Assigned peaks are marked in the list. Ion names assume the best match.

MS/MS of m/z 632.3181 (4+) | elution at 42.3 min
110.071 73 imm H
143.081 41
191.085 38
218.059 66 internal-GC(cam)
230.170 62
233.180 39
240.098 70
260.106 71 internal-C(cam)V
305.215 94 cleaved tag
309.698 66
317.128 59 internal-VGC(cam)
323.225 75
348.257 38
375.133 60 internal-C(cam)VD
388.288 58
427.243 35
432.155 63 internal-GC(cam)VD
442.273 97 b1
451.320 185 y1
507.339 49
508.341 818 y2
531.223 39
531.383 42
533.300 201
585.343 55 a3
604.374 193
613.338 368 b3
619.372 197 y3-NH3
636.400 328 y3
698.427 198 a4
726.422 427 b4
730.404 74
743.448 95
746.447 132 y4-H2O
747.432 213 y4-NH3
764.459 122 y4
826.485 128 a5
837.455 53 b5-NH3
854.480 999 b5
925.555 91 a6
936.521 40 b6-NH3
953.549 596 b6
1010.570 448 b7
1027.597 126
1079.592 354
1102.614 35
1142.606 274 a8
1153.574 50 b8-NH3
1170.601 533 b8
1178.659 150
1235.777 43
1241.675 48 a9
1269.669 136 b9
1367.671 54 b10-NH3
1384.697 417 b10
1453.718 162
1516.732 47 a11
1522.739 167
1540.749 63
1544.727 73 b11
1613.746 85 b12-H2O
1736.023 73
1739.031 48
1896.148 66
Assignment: (tmtpro)-HGNIQVGC(cam)VDC(cam)SMQQGK(tmtpro)
Confidence: near certain, 99%
Chemical formula: C91[13C]14H174N28[15N]4O33S3
Calculated mass: 2525.2434 Da
Precursor mass error: -0.1 ppm
Explained intensity: 75%
Bond coverage: 14 of 16
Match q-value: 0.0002
Neutral mass: 2525.243 Da
Stretches of unproven order: G2-N3, S12-M13

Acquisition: Sample: Rattus norvegicus. The sample: material: hippocampus; time: aged (70 weeks old at start); tmt mix: ethanol gavage and water gavage rats; fraction: 1. Digest: trypsin. Measurements were performed with Q Exactive HF as the instrument.